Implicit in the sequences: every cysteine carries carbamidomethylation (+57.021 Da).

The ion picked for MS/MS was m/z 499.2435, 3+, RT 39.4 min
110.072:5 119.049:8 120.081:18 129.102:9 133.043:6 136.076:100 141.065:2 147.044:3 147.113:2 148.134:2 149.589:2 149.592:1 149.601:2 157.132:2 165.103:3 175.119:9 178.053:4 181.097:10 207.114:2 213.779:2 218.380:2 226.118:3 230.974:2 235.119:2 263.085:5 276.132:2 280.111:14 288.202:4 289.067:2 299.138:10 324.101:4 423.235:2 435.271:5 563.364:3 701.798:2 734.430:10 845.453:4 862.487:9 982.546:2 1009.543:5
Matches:
1. YYCFQGNKFLR - 0.99
Formula: C70H98N18O17S | Calculated monoisotopic mass: 1494.7078 Da | Precursor mass error: +0.6 ppm | Intensity explained: 66% | Bonds covered: 6 of 10 | Neutral mass: 1494.709 Da | Order not fixed by the main ion series: Y1-F4, G6-N7
What each peak is: [(120.081, "immonium F"), (133.043, "immonium C(cam)"), (136.076, "immonium Y"), (175.119, "y1"), (276.132, "int FQ"), (288.202, "y2"), (299.138, "a2"), (324.101, "int YC"), (423.235, "y7-NH3++"), (435.271, "y3"), (563.364, "y4"), (734.430, "y6"), (845.453, "y7-NH3"), (862.487, "y7")]

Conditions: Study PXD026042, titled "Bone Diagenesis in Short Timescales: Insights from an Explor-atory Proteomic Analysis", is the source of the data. The biological source of the sample is Rattus rattus. Sample details: material: limb bone; extract: acid-insoluble guanidine hydrochloride extract. Protease used: trypsin. Source instrument: Q Exactive HF.